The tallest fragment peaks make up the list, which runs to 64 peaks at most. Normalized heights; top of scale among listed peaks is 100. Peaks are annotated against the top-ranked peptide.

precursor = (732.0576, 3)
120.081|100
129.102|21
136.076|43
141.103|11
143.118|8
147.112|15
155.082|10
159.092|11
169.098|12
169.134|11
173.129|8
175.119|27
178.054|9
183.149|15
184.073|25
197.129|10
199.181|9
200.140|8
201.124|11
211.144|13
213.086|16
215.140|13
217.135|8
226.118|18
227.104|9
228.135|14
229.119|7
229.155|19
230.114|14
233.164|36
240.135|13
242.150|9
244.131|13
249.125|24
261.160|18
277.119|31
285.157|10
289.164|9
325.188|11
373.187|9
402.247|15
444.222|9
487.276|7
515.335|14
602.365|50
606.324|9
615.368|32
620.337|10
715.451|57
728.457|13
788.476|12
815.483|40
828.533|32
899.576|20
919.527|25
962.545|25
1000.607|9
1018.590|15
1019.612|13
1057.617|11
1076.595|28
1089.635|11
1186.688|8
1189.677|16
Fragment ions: y1 = 175.119 | y2 = 289.164 | y3 = 402.247 | y4 = 515.335 | y5 = 602.365 | y6 = 715.451 | y7 = 828.533 | y8 = 899.576 | y9 = 1000.607 | y11 = 1186.688 | b2 = 261.160 | a2 = 233.164 | int. SAA = 230.114 | int. LGN = 285.157 | imm(F) = 120.081
Peptide: FLGNSAASLM[Oxidation]EGTAILSLLNR
Estimated confidence: 0.99
Theoretical neutral mass: 2193.1464 Da | Precursor mass error: +2.1 ppm | Intensity explained: 36% | Bonds covered: 11 of 20 | Measured neutral mass: 2193.151 Da | Order not fixed by the main ion series: F1-L2, G3-M10, E11-G12

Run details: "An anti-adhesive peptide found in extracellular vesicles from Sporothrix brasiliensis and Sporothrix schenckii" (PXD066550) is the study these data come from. This one is from Sporothrix sp. Extracellular vesicles were isolated from two sporotrichosis agents, Sporothrix brasiliensis and Sporothrix schenckii, grown on solid medium, and their protein cargo was characterised by label-free proteomics to find shared and species-specific components. Three biological replicates per species were run, mostly in technical duplicate. Digestion protease: trypsin. Acquisition details: instrument Orbitrap Exploris 480, fragmentation HCD.